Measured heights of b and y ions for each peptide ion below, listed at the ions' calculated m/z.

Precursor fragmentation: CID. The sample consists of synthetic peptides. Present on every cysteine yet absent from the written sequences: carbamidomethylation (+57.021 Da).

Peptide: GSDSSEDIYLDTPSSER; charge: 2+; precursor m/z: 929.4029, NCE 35
```text
304.162 ... 1 y2
347.120 ... 1 b4
391.194 ... 1 y3
434.152 ... 1 b5
478.226 ... 2 y4
534.254 ... 1 y9 2+
563.194 ... 1 b6
575.278 ... 46 y5
648.309 ... 1 y11 2+
676.326 ... 41 y6
678.221 ... 6 b7
712.831 ... 1 y12 2+
756.347 ... 2 y13 2+
791.305 ... 80 b8
791.353 ... 80 y7
799.863 ... 1 y14 2+
857.376 ... 1 y15 2+
904.437 ... 49 y8
954.369 ... 17 b9
1067.453 ... 100 b10
1067.500 ... 100 y9
1180.584 ... 9 y10
1182.480 ... 20 b11
1283.527 ... 22 b12
1295.611 ... 10 y11
1380.580 ... 1 b13
1424.654 ... 4 y12
1467.612 ... 1 b14
1511.686 ... 2 y13
1554.644 ... 1 b15
1598.718 ... 1 y14
1683.687 ... 1 b16
1713.745 ... 1 y15
```

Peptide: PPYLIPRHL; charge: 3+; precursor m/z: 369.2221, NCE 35
```text
132.102 ... 5 y1
135.084 ... 1 y2 2+
195.113 ... 1 b2
213.135 ... 1 y3 2+
261.661 ... 37 y4 2+
269.161 ... 2 y2
318.203 ... 1 y5 2+
358.176 ... 2 b3
419.253 ... 4 b7 2+
425.262 ... 4 y3
456.277 ... 4 y7 2+
471.260 ... 76 b4
487.782 ... 54 b8 2+
504.803 ... 52 y8 2+
522.315 ... 100 y4
584.344 ... 12 b5
635.399 ... 5 y5
681.397 ... 1 b6
748.483 ... 6 y6
837.498 ... 1 b7
911.546 ... 1 y7
```

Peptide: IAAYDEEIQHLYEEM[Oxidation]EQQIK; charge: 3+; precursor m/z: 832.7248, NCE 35
```text
256.166 ... 2 b3
260.197 ... 1 y2
323.182 ... 1 y5 2+
388.255 ... 2 y3
396.700 ... 1 y6 2+
419.229 ... 1 b4
461.221 ... 1 y7 2+
516.314 ... 4 y4
525.742 ... 1 y8 2+
534.256 ... 2 b5
585.775 ... 6 b10 2+
607.274 ... 2 y9 2+
642.317 ... 5 b11 2+
645.357 ... 6 y5
663.298 ... 2 b6
723.849 ... 5 b12 2+
732.345 ... 9 y11 2+
788.370 ... 7 b13 2+
792.341 ... 6 b7
792.392 ... 6 y6
796.375 ... 6 y12 2+
852.891 ... 9 b14 2+
852.917 ... 9 y13 2+
905.425 ... 2 b8
917.438 ... 8 y14 2+
921.435 ... 7 y7
926.409 ... 4 b15 2+
981.959 ... 16 y15 2+
990.930 ... 7 b16 2+
1033.484 ... 3 b9
1039.473 ... 39 y16 2+
1050.477 ... 13 y8
1054.959 ... 3 b17 2+
1118.989 ... 13 b18 2+
1121.004 ... 38 y17 2+
1156.523 ... 100 y18 2+
1170.543 ... 1 b10
1175.531 ... 28 b19 2+
1192.042 ... 24 y19 2+
1213.541 ... 6 y9
1283.627 ... 2 b11
1326.625 ... 1 y10
1446.690 ... 2 b12
1463.683 ... 1 y11
1575.733 ... 1 b13
1591.742 ... 1 y12
1704.775 ... 1 b14
1704.826 ... 1 y13
1851.811 ... 1 b15
```

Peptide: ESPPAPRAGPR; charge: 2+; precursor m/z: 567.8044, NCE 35
```text
175.119 ... 1 y1
217.082 ... 1 b2
272.172 ... 1 y2
314.135 ... 1 b3
327.196 ... 2 y6 2+
329.193 ... 1 y3
362.714 ... 1 y7 2+
368.193 ... 1 b7 2+
400.230 ... 3 y4
403.711 ... 1 b8 2+
411.187 ... 2 b4
411.241 ... 2 y8 2+
432.222 ... 1 b9 2+
459.767 ... 44 y9 2+
482.225 ... 1 b5
503.283 ... 100 y10 2+
556.331 ... 3 y5
653.384 ... 2 y6
724.421 ... 1 y7
735.378 ... 2 b7
806.416 ... 1 b8
821.474 ... 3 y8
863.437 ... 1 b9
918.527 ... 1 y9
960.490 ... 3 b10
1005.559 ... 1 y10
```

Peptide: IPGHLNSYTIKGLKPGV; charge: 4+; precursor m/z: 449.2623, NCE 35
```text
175.108 ... 1 y2
203.116 ... 1 b4 2+
211.144 ... 1 b2
233.490 ... 1 y7 3+
257.173 ... 1 y5 2+
259.658 ... 1 b5 2+
268.166 ... 1 b3
272.160 ... 1 y3
285.684 ... 1 y6 2+
304.867 ... 1 y9 3+
316.679 ... 1 b6 2+
349.732 ... 1 y7 2+
359.222 ... 1 y10 3+
360.195 ... 1 b7 2+
388.233 ... 1 y11 3+
400.255 ... 1 y4
405.224 ... 1 b4
406.274 ... 1 y8 2+
408.896 ... 1 b11 3+
427.903 ... 1 b12 3+
441.727 ... 1 b8 2+
456.797 ... 1 y9 2+
463.942 ... 1 y13 3+
492.251 ... 1 b9 2+
508.296 ... 1 b14 3+
509.628 ... 2 y14 3+
513.340 ... 1 y5
518.309 ... 1 b5
528.635 ... 7 y15 3+
540.647 ... 1 b15 3+
560.986 ... 100 y16 3+
570.361 ... 1 y6
581.845 ... 1 y11 2+
632.352 ... 1 b6
638.867 ... 1 y12 2+
641.351 ... 1 b12 2+
695.409 ... 1 y13 2+
698.456 ... 1 y7
719.383 ... 1 b7
763.938 ... 1 y14 2+
792.449 ... 1 y15 2+
811.540 ... 1 y8
912.588 ... 1 y9
983.495 ... 1 b9
1096.579 ... 1 b10
1162.683 ... 1 y11
```

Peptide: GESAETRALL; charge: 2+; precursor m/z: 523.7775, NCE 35
```text
187.071 ... 4 b2
245.186 ... 6 y2
274.103 ... 2 b3
287.190 ... 1 y5 2+
316.223 ... 2 y3
345.140 ... 2 b4
351.711 ... 1 y6 2+
366.170 ... 1 b7 2+
387.229 ... 1 y7 2+
401.688 ... 3 b8 2+
430.745 ... 10 y8 2+
458.230 ... 100 b9 2+
472.324 ... 4 y4
474.183 ... 4 b5
495.267 ... 1 y9 2+
573.372 ... 13 y5
575.231 ... 2 b6
702.414 ... 15 y6
731.332 ... 7 b7
773.452 ... 5 y7
802.369 ... 15 b8
860.484 ... 9 y8
915.453 ... 23 b9
```

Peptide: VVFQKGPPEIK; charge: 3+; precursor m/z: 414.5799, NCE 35
```text
147.113 ... 1 y1
195.123 ... 1 y3 2+
199.144 ... 8 b2
243.650 ... 1 y4 2+
260.197 ... 2 y2
292.176 ... 1 y5 2+
301.687 ... 1 b5 2+
320.687 ... 1 y6 2+
330.197 ... 1 b6 2+
346.213 ... 1 b3
378.724 ... 1 b7 2+
384.734 ... 1 y7 2+
389.239 ... 1 y3
448.764 ... 1 y8 2+
474.271 ... 1 b4
486.292 ... 1 y4
491.771 ... 2 b9 2+
522.298 ... 100 y9 2+
548.313 ... 1 b10 2+
571.832 ... 5 y10 2+
583.345 ... 1 y5
602.366 ... 1 b5
640.366 ... 1 y6
659.388 ... 1 b6
756.440 ... 1 b7
768.461 ... 1 y7
896.520 ... 1 y8
982.536 ... 1 b9
```

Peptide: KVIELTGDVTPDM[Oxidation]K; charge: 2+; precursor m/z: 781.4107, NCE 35
```text
228.171 ... 1 b2
294.148 ... 36 y2
341.255 ... 7 b3
371.229 ... 1 b7 2+
409.175 ... 5 y3
411.189 ... 1 y7 2+
470.297 ... 7 b4
478.277 ... 1 b9 2+
490.224 ... 1 y9 2+
506.228 ... 71 y4
546.766 ... 1 y10 2+
577.327 ... 1 b11 2+
583.381 ... 25 b5
607.276 ... 28 y5
611.287 ... 1 y11 2+
667.829 ... 4 y12 2+
684.429 ... 22 b6
706.344 ... 34 y6
708.358 ... 3 b13 2+
717.363 ... 11 y13 2+
741.451 ... 11 b7
821.371 ... 10 y7
856.477 ... 36 b8
878.392 ... 40 y8
955.546 ... 39 b9
979.440 ... 58 y9
1056.594 ... 100 b10
1092.524 ... 28 y10
1153.646 ... 2 b11
1221.567 ... 21 y11
1268.673 ... 67 b12
1334.651 ... 28 y12
1415.709 ... 6 b13
1433.719 ... 12 y13
```

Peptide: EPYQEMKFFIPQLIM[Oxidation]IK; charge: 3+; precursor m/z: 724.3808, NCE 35
```text
227.103 ... 1 b2
260.197 ... 1 y2
381.233 ... 1 y6 2+
390.166 ... 1 b3
407.232 ... 3 y3
429.760 ... 87 y7 2+
486.302 ... 6 y8 2+
518.225 ... 6 b4
520.316 ... 7 y4
559.836 ... 1 y9 2+
600.773 ... 2 b9 2+
633.370 ... 10 y10 2+
633.400 ... 10 y5
647.267 ... 1 b5
657.315 ... 5 b10 2+
697.417 ... 3 y11 2+
705.842 ... 1 b11 2+
761.459 ... 7 y6
762.938 ... 4 y12 2+
769.871 ... 1 b12 2+
778.308 ... 5 b6
826.413 ... 2 b13 2+
827.459 ... 2 y13 2+
858.512 ... 100 y7
882.955 ... 2 b14 2+
891.488 ... 1 y14 2+
906.403 ... 1 b7
956.473 ... 1 b15 2+
971.596 ... 4 y8
973.020 ... 3 y15 2+
1013.015 ... 1 b16 2+
1021.546 ... 1 y16 2+
1053.471 ... 1 b8
1118.664 ... 1 y9
1200.539 ... 2 b9
1265.733 ... 1 y10
1313.623 ... 6 b10
1393.828 ... 1 y11
1410.676 ... 1 b11
```